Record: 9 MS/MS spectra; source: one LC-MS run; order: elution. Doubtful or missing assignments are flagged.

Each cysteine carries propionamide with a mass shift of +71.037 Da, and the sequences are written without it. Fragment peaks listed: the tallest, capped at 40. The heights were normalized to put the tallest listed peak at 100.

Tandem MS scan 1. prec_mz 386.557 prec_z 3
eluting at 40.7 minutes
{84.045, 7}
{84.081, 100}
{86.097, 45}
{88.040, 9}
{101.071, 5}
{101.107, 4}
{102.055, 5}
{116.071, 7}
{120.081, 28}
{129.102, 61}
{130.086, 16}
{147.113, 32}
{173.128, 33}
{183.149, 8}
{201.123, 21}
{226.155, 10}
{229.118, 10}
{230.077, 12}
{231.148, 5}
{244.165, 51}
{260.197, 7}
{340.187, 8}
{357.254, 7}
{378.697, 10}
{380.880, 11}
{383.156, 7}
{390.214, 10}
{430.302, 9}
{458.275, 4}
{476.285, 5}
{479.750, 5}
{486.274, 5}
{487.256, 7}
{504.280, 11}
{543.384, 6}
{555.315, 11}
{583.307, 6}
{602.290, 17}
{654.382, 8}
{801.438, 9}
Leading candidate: KVEFVS[Dehydrated]ELPK
Certainty: low, 45%
Could also be: KVEFVSE[Dehydrated]LPK (low, 45%)
The fragments leave the site open.
Protein's organism: Bos taurus
Observed mass: 1156.649 Da
Fragment matches (first sequence):
{84.045, 7} (imm E-H2O)
{84.081, 100} (imm K-NH3)
{86.097, 45} (imm L/I)
{88.040, 9} (unknown)
{101.071, 5} (unknown)
{101.107, 4} (a1)
{102.055, 5} (imm E)
{116.071, 7} (unknown)
{120.081, 28} (imm F)
{129.102, 61} (y1-H2O)
{130.086, 16} (y1-NH3)
{147.113, 32} (y1)
{173.128, 33} (unknown)
{183.149, 8} (unknown)
{201.123, 21} (unknown)
{226.155, 10} (y2-H2O)
{229.118, 10} (unknown)
{230.077, 12} (unknown)
{231.148, 5} (unknown)
{244.165, 51} (y2)
{260.197, 7} (unknown)
{340.187, 8} (b3-NH3)
{357.254, 7} (y3)
{378.697, 10} (unknown)
{380.880, 11} (precursor-NH3^3)
{383.156, 7} (unknown)
{390.214, 10} (unknown)
{430.302, 9} (unknown)
{458.275, 4} (unknown)
{476.285, 5} (a4)
{479.750, 5} (unknown)
{486.274, 5} (b4-H2O)
{487.256, 7} (b4-NH3)
{504.280, 11} (b4)
{543.384, 6} (unknown)
{555.315, 11} (y5)
{583.307, 6} (unknown)
{602.290, 17} (unknown)
{654.382, 8} (y6)
{801.438, 9} (unknown)

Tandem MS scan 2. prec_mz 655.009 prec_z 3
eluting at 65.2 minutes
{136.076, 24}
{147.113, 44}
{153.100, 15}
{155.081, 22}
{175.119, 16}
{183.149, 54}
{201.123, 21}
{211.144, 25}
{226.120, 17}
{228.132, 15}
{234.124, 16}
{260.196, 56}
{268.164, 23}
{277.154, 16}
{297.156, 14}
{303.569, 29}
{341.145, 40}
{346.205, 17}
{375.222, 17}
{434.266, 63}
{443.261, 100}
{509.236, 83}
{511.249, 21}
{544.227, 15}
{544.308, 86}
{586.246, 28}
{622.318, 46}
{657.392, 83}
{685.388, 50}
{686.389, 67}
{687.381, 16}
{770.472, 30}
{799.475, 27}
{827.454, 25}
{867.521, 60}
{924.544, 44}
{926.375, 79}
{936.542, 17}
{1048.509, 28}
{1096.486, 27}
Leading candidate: VN[Deamidated]AGDQPGADLGPLITPQAK
Certainty: moderate, 80%
Could also be: VNAGDQ[Deamidated]PGADLGPLITPQAK (very low, 15%)
The fragments leave the site open.
Protein's organism: Bos taurus
Observed mass: 1962.005 Da
Fragment matches (first sequence):
{136.076, 24} (unknown)
{147.113, 44} (y1)
{153.100, 15} (unknown)
{155.081, 22} (int(PG))
{175.119, 16} (unknown)
{183.149, 54} (int(PL-CO))
{201.123, 21} (y2-NH3)
{211.144, 25} (int(PL))
{226.120, 17} (unknown)
{228.132, 15} (unknown)
{234.124, 16} (unknown)
{260.196, 56} (unknown)
{268.164, 23} (int(LGP))
{277.154, 16} (unknown)
{297.156, 14} (int(PQA))
{303.569, 29} (unknown)
{341.145, 40} (int(DQP))
{346.205, 17} (y3)
{375.222, 17} (unknown)
{434.266, 63} (y8^2)
{443.261, 100} (y4)
{509.236, 83} (unknown)
{511.249, 21} (int(PGADLG))
{544.227, 15} (unknown)
{544.308, 86} (y5)
{586.246, 28} (b6)
{622.318, 46} (unknown)
{657.392, 83} (y6)
{685.388, 50} (unknown)
{686.389, 67} (unknown)
{687.381, 16} (unknown)
{770.472, 30} (y7)
{799.475, 27} (unknown)
{827.454, 25} (unknown)
{867.521, 60} (y8)
{924.544, 44} (y9)
{926.375, 79} (b10)
{936.542, 17} (unknown)
{1048.509, 28} (unknown)
{1096.486, 27} (b12)

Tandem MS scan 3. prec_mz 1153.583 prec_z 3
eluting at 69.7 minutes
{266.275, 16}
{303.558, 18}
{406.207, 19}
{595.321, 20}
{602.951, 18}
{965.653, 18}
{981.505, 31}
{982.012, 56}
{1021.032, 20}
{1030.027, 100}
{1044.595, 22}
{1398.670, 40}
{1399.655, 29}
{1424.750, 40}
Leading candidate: AANKENLDPSNLMPPPNQTPAPDQPFPLSTVR at M+2
Certainty: low, 55%
Could also be: another sequence or form (low, 45%)
Observed mass: 3457.727 Da (M+2 peak)
Fragment matches:
{266.275, 16} (unknown)
{303.558, 18} (unknown)
{406.207, 19} (int(PPPN))
{595.321, 20} (unknown)
{602.951, 18} (unknown)
{965.653, 18} (unknown)
{981.505, 31} (y18^2)
{982.012, 56} (y18^2 13C)
{1021.032, 20} (y19-H2O^2)
{1030.027, 100} (y19^2)
{1044.595, 22} (y9)
{1398.670, 40} (b13)
{1399.655, 29} (unknown)
{1424.750, 40} (y13)

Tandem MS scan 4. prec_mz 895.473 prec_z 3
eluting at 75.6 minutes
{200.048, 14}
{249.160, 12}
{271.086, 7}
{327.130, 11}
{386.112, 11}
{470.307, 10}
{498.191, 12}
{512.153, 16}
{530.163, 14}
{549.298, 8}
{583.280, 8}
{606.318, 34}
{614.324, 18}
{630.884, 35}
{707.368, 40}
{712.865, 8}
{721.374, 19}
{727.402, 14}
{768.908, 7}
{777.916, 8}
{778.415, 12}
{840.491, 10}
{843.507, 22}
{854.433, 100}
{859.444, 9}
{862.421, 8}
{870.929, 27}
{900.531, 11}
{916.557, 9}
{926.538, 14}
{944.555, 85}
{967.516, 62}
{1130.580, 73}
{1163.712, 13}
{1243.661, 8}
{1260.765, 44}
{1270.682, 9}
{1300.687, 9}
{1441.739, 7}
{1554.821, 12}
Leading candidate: VTLRPYLTPNN[Deamidated]NGLYIFTGSSTVR
Certainty: low, 45%
Could also be: VTLRPYLTPN[Deamidated]NNGLYIFTGSSTVR (very low, 30%); VTLRPYLTPNNN[Deamidated]GLYIFTGSSTVR (very low, 20%)
The fragments leave the site open.
Protein's organism: Bos taurus
Observed mass: 2683.397 Da
Fragment matches (first sequence):
{200.048, 14} (unknown)
{249.160, 12} (unknown)
{271.086, 7} (unknown)
{327.130, 11} (int(PNN[Deamidated]))
{386.112, 11} (unknown)
{470.307, 10} (b4)
{498.191, 12} (int(PNN[Deamidated]NG))
{512.153, 16} (unknown)
{530.163, 14} (unknown)
{549.298, 8} (y5)
{583.280, 8} (unknown)
{606.318, 34} (y6)
{614.324, 18} (unknown)
{630.884, 35} (unknown)
{707.368, 40} (y7)
{712.865, 8} (b13-NH3^2)
{721.374, 19} (b13^2)
{727.402, 14} (unknown)
{768.908, 7} (b14-H2O^2)
{777.916, 8} (b14^2)
{778.415, 12} (b14^2 13C)
{840.491, 10} (unknown)
{843.507, 22} (b7)
{854.433, 100} (y8)
{859.444, 9} (b15^2)
{862.421, 8} (y16-NH3^2)
{870.929, 27} (y16^2)
{900.531, 11} (unknown)
{916.557, 9} (a8)
{926.538, 14} (b8-H2O)
{944.555, 85} (b8)
{967.516, 62} (y9)
{1130.580, 73} (y10)
{1163.712, 13} (unknown)
{1243.661, 8} (y11)
{1260.765, 44} (unknown)
{1270.682, 9} (b11)
{1300.687, 9} (y12)
{1441.739, 7} (b13)
{1554.821, 12} (b14)

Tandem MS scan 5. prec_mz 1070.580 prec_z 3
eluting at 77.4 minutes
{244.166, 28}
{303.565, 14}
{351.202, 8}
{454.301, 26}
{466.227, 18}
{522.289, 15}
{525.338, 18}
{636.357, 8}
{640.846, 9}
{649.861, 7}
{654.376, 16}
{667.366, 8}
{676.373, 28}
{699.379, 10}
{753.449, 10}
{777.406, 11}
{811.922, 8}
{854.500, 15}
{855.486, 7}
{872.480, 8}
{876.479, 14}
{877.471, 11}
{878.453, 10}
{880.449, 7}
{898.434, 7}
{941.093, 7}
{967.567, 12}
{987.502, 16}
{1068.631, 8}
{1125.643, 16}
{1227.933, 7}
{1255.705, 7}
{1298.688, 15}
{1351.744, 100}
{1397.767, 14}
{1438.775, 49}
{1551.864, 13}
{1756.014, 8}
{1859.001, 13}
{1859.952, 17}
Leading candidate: KYTLPP[Oxidation]GVDPTLVSSSLSPEGTLTVEAPLPK
Certainty: low, 60%
Could also be: another sequence or form (low, 40%)
Observed mass: 3208.718 Da
Fragment matches:
{244.166, 28} (y2)
{303.565, 14} (unknown)
{351.202, 8} (unknown)
{454.301, 26} (y4)
{466.227, 18} (unknown)
{522.289, 15} (unknown)
{525.338, 18} (y5)
{636.357, 8} (unknown)
{640.846, 9} (b12-H2O^2)
{649.861, 7} (b12^2)
{654.376, 16} (y6)
{667.366, 8} (y13-H2O^2)
{676.373, 28} (y13^2)
{699.379, 10} (b13^2)
{753.449, 10} (y7)
{777.406, 11} (b15-H2O^2)
{811.922, 8} (unknown)
{854.500, 15} (y8)
{855.486, 7} (unknown)
{872.480, 8} (b8)
{876.479, 14} (unknown)
{877.471, 11} (b17-H2O^2)
{878.453, 10} (unknown)
{880.449, 7} (unknown)
{898.434, 7} (unknown)
{941.093, 7} (unknown)
{967.567, 12} (y9)
{987.502, 16} (b9)
{1068.631, 8} (y10)
{1125.643, 16} (y11)
{1227.933, 7} (unknown)
{1255.705, 7} (unknown)
{1298.688, 15} (b12)
{1351.744, 100} (y13)
{1397.767, 14} (b13)
{1438.775, 49} (y14)
{1551.864, 13} (y15)
{1756.014, 8} (unknown)
{1859.001, 13} (b18)
{1859.952, 17} (unknown)

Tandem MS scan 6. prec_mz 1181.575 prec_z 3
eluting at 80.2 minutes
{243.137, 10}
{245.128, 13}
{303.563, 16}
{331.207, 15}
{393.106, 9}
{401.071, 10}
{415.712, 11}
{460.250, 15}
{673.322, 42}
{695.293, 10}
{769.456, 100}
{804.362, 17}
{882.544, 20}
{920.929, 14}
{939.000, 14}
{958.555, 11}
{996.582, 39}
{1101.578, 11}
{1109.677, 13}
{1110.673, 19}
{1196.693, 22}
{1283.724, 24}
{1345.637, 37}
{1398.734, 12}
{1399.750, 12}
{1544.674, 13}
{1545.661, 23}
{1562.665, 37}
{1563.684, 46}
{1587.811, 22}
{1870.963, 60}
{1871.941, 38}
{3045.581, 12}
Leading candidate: ASTIMYHPEGESSTAPFFSTDSSLNLPVLEVGR at M+3
Certainty: high, 90%
Could also be: none in contention
Mods: none
Cleavages seen: 11 of 32
Protein's organism: Bos taurus
Observed mass: 3541.703 Da (M+3 peak)
Residues the ladder does not order: A1-H7, P8-A15, P16-T20, P27-L29, V31-R33
Fragment matches:
{243.137, 10} (unknown)
{245.128, 13} (int(IM))
{303.563, 16} (unknown)
{331.207, 15} (y3)
{393.106, 9} (unknown)
{401.071, 10} (unknown)
{415.712, 11} (unknown)
{460.250, 15} (y4)
{673.322, 42} (unknown)
{695.293, 10} (unknown)
{769.456, 100} (y7)
{804.362, 17} (b7)
{882.544, 20} (y8)
{920.929, 14} (unknown)
{939.000, 14} (unknown)
{958.555, 11} (unknown)
{996.582, 39} (y9)
{1101.578, 11} (unknown)
{1109.677, 13} (y10)
{1110.673, 19} (y10 13C)
{1196.693, 22} (y11)
{1283.724, 24} (y12)
{1345.637, 37} (unknown)
{1398.734, 12} (y13)
{1399.750, 12} (unknown)
{1544.674, 13} (b15-H2O)
{1545.661, 23} (unknown)
{1562.665, 37} (b15)
{1563.684, 46} (unknown)
{1587.811, 22} (unknown)
{1870.963, 60} (unknown)
{1871.941, 38} (unknown)
{3045.581, 12} (unknown)

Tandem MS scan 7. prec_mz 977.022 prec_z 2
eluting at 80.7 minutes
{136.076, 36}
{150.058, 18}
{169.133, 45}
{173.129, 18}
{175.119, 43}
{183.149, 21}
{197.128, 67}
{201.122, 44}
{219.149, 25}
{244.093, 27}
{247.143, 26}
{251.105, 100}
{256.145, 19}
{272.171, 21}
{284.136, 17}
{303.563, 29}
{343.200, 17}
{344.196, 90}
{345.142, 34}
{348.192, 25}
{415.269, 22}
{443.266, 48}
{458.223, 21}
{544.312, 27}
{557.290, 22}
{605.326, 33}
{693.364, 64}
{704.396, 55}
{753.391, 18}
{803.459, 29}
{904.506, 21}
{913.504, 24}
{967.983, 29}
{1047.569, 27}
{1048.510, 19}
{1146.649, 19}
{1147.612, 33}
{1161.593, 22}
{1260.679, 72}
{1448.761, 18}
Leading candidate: VKDVYVVTDQIPVFVTM
Certainty: very high, 99%
Could also be: none in contention
Mods: none
Cleavages seen: 9 of 16
Protein's organism: Bos taurus
Observed mass: 1952.029 Da
Residues the ladder does not order: V1-D3, V4-Y5, D9-Q10, P12-V15
Fragment matches:
{136.076, 36} (imm Y)
{150.058, 18} (y1)
{169.133, 45} (unknown)
{173.129, 18} (unknown)
{175.119, 43} (unknown)
{183.149, 21} (unknown)
{197.128, 67} (unknown)
{201.122, 44} (unknown)
{219.149, 25} (unknown)
{244.093, 27} (unknown)
{247.143, 26} (unknown)
{251.105, 100} (y2)
{256.145, 19} (unknown)
{272.171, 21} (unknown)
{284.136, 17} (unknown)
{303.563, 29} (unknown)
{343.200, 17} (b3)
{344.196, 90} (int(PVF))
{345.142, 34} (int(TDQ))
{348.192, 25} (int(FVT))
{415.269, 22} (unknown)
{443.266, 48} (int(PVFV))
{458.223, 21} (int(TDQI))
{544.312, 27} (int(PVFVT))
{557.290, 22} (unknown)
{605.326, 33} (b5)
{693.364, 64} (y6)
{704.396, 55} (b6)
{753.391, 18} (unknown)
{803.459, 29} (b7)
{904.506, 21} (b8)
{913.504, 24} (unknown)
{967.983, 29} (unknown)
{1047.569, 27} (unknown)
{1048.510, 19} (unknown)
{1146.649, 19} (unknown)
{1147.612, 33} (b10)
{1161.593, 22} (unknown)
{1260.679, 72} (b11)
{1448.761, 18} (unknown)

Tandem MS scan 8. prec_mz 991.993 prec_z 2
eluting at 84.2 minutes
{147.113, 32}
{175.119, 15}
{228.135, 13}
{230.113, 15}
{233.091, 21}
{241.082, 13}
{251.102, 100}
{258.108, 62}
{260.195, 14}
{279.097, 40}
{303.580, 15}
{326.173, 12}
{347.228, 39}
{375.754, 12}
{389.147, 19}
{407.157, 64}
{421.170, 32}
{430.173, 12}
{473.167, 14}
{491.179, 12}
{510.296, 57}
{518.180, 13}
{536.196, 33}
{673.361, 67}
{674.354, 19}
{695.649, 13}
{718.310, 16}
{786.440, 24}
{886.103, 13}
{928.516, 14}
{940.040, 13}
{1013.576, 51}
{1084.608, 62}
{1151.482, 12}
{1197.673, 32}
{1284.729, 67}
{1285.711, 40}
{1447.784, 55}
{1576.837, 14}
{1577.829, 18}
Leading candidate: N[Deamidated]YQEYSLANIIYYSLK
Certainty: very high, 98%
Could also be: none in contention
Mods: deamidation on N1
Cleavages seen: 13 of 15
Protein's organism: Bos taurus
Observed mass: 1981.971 Da
Residues the ladder does not order: N1-Y2, N9-I10
Fragment matches:
{147.113, 32} (y1)
{175.119, 15} (unknown)
{228.135, 13} (int(NI))
{230.113, 15} (int(QE-CO))
{233.091, 21} (unknown)
{241.082, 13} (unknown)
{251.102, 100} (a2)
{258.108, 62} (int(QE))
{260.195, 14} (y2)
{279.097, 40} (b2)
{303.580, 15} (unknown)
{326.173, 12} (unknown)
{347.228, 39} (y3)
{375.754, 12} (unknown)
{389.147, 19} (b3-H2O)
{407.157, 64} (b3)
{421.170, 32} (int(YQE))
{430.173, 12} (unknown)
{473.167, 14} (unknown)
{491.179, 12} (unknown)
{510.296, 57} (y4)
{518.180, 13} (b4-H2O)
{536.196, 33} (b4)
{673.361, 67} (y5)
{674.354, 19} (unknown)
{695.649, 13} (unknown)
{718.310, 16} (unknown)
{786.440, 24} (y6)
{886.103, 13} (unknown)
{928.516, 14} (unknown)
{940.040, 13} (unknown)
{1013.576, 51} (y8)
{1084.608, 62} (y9)
{1151.482, 12} (unknown)
{1197.673, 32} (y10)
{1284.729, 67} (y11)
{1285.711, 40} (unknown)
{1447.784, 55} (y12)
{1576.837, 14} (y13)
{1577.829, 18} (y13 13C)

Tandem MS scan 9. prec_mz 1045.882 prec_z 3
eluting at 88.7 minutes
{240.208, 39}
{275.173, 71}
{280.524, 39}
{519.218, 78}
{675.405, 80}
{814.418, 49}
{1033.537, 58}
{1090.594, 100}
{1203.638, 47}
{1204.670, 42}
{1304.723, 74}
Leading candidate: GFDQAPVVDESGVILGM[Oxidation]VTLGNMLSSLLAGK at M+1
Certainty: low, 60%
Could also be: another sequence or form (low, 40%)
Observed mass: 3134.624 Da (M+1 peak)
Fragment matches:
{240.208, 39} (unknown)
{275.173, 71} (y3)
{280.524, 39} (unknown)
{519.218, 78} (b5)
{675.405, 80} (y7)
{814.418, 49} (b8)
{1033.537, 58} (unknown)
{1090.594, 100} (y11)
{1203.638, 47} (unknown)
{1204.670, 42} (unknown)
{1304.723, 74} (y13)

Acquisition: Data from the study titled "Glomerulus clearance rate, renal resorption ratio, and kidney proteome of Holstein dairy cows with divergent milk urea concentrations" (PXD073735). In terms of species, the sample is from Bos taurus. Experimental condition: strain: German Holstein; material: kidney cortex and medulla; medium: total mixed ration, 15% crude protein. Digestion enzyme: trypsin. Instrument used: Q Exactive HF.